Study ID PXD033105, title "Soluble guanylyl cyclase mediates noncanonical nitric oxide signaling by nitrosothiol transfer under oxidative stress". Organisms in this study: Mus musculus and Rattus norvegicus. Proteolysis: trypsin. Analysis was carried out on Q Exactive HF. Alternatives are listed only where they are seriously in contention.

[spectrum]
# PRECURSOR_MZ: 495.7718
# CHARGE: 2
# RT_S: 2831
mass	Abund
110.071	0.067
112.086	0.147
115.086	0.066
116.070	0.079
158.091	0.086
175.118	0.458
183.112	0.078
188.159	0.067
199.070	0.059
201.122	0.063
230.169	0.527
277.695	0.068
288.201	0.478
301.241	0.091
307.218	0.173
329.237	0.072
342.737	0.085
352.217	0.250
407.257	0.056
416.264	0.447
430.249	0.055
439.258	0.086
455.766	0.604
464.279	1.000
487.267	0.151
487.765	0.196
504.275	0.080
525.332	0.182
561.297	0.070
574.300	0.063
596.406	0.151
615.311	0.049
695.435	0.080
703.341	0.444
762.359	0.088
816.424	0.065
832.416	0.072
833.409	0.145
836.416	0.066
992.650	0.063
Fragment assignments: 175.118: y1 +R | 288.201: y2 +I | 504.275: y4 +SE | 561.297: y5 +G | 430.249: b2 +[TMT6plex]-AE | 487.267: b3 +G | 574.300: b4 +S | 703.341: b5 +E | 816.424: b6 +I | 158.091: y1-NH3 | 112.086: imm R-NH3 | 230.169: intact tag
Best candidate: [TMT6plex]-AEGSEIR
Probability correct: 98%
Molecular formula: C38[13C]4H72N11[15N]O15; Bonds covered: 5 of 6; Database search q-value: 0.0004; Observed mass: 989.529 Da